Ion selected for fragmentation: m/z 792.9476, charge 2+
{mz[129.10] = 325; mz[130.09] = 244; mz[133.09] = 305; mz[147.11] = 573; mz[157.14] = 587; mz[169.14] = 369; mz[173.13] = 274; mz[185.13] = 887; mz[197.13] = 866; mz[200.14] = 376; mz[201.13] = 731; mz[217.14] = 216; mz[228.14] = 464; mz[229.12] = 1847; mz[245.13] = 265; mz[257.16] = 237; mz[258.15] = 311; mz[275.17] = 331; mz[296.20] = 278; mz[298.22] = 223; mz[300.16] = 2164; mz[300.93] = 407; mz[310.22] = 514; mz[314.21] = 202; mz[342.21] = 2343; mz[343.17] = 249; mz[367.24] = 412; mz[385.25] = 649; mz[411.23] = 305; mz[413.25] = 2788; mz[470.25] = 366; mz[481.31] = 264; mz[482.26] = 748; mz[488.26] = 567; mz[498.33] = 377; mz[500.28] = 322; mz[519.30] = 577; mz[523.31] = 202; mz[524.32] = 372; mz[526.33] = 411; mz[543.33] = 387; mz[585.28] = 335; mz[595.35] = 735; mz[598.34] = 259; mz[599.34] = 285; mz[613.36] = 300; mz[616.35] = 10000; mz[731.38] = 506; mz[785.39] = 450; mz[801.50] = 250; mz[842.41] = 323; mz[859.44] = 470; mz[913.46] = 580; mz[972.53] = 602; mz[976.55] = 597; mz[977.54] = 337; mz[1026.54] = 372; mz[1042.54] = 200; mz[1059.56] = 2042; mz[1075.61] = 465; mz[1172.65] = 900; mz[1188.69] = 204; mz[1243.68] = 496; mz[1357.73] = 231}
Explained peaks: y1 147.11 | y2 275.17 | y4 519.30 | y5 616.35 | y6 731.38 | y7 859.44 | y8 972.53 | y9 1059.56 | y10 1172.65 | y11 1243.68 | b2 229.12 | b3 342.21 | b4 413.25 | b5 526.33 | b6 613.36 | y1-H2O 129.10 | y1-NH3 130.09 | y2-H2O 257.16 | y2-NH3 258.15 | y7-NH3 842.41 | y9-NH3 1042.54 | b6-H2O 595.35 | a2 201.13 | a3 314.21 | a4 385.25 | a5 498.33 | int. LA-CO 157.14 | int. LA 185.13 | int. PF-CO 217.14 | int. PF 245.13 | int. LAL 298.22 | int. DLA 300.16 | int. PPFQ 470.25
Putative IDs:
- IDLALSLQDPPFQK [0.99]
PTMs: none
Calculated mass: 1583.8559 Da
Intensity explained: 73%
Backbone bonds with an ion: 11 of 13
Protein's organism: Carnobacterium divergens
Measured neutral mass: 1583.881 Da
Order taken from the database: I1-D2, P11-F12

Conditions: Enzyme used for proteolysis: trypsin. Mass spectrometer: Q Exactive HF-X. Fragmentation method: HCD.